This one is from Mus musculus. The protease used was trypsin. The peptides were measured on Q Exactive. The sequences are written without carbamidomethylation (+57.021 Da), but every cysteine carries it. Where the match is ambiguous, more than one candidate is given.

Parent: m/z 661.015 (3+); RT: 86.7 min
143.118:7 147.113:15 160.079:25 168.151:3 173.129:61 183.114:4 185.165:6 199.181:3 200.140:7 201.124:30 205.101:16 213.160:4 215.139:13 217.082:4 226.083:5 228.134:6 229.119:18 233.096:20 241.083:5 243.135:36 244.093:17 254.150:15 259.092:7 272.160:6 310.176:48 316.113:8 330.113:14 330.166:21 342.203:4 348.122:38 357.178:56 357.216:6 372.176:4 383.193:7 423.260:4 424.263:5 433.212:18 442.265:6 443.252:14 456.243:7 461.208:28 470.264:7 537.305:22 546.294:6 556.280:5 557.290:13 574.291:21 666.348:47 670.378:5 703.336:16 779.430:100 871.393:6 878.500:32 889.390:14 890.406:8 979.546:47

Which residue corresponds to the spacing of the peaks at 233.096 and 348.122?
The distance between the peaks is 115.026, which fits the residue mass of aspartate (D), 115.027.

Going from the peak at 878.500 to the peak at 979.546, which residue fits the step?
Observed difference: 101.046. Matching residue: threonine (T). Residue mass: 101.048.

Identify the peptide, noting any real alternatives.
MTDLLEEGITVIENIYK - 99%

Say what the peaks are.
779.430 (y6+); 173.129 (int. TV-CO); 357.178 (int. IEN); 310.176 (y2+); 979.546 (y8+); 666.348 (y5+); 348.122 (b3+); 243.135 (int. LE); 878.500 (y7+); 201.124 (int. TV); 461.208 (b4+); 537.305 (y4+); 330.166 (int. TDL); 574.291 (b5+); 233.096 (b2+); 229.119 (int. DL); 433.212 (a4+); 244.093 (int. EN); 703.336 (b6+); 205.101 (a2+); 147.113 (y1+); 254.150 (int. GIT-H2O); 889.390 (b8+); 443.252 (int. TDLL); 330.113 (b3-H2O+); 215.139 (int. IT); 316.113 (int. EEG); 456.243 (int. VIEN); 470.264 (int. IENI); 259.092 (int. EE); 200.140 (int. NI-CO); 185.165 (int. VI-CO); 546.294 (a5+); 272.160 (int. GIT); 228.134 (int. NI); 871.393 (b8-H2O+); 241.083 (int. EE-H2O); 556.280 (b5-H2O+); 226.083 (int. EN-H2O); 217.082 (int. TD); 372.176 (int. LEE); 342.203 (int. DLL); 423.260 (y3+); 183.114 (int. TV-H2O); 213.160 (int. VI)

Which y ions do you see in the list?
y1, y2, y3, y4, y5, y6, y7 and y8.

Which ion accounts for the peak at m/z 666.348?
m/z 666.348 represents y5+, namely the last 5 residues (ENIYK), charge 1+.